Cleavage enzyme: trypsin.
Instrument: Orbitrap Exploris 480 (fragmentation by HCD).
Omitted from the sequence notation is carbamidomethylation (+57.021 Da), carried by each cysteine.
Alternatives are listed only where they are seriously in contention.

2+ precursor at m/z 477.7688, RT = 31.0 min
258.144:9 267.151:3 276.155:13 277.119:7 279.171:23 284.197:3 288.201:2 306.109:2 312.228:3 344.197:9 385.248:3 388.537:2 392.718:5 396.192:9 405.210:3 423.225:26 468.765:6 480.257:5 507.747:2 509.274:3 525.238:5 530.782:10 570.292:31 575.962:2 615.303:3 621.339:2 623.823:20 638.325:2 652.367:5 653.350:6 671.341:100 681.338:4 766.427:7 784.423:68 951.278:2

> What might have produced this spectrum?
GLITFFEK (99%)

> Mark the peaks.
{"276.155": "y2 +EK", "423.225": "y3 +F", "570.292": "y4 +F", "671.341": "y5 +T", "784.423": "y6 +I", "392.718": "y6^2", "284.197": "b3 +GLI", "385.248": "b4 +T", "258.144": "y2-H2O", "405.210": "y3-H2O", "468.765": "precursor-H2O^2", "277.119": "internal FE", "396.192": "internal TFF", "509.274": "internal ITFF", "525.238": "internal TFFE"}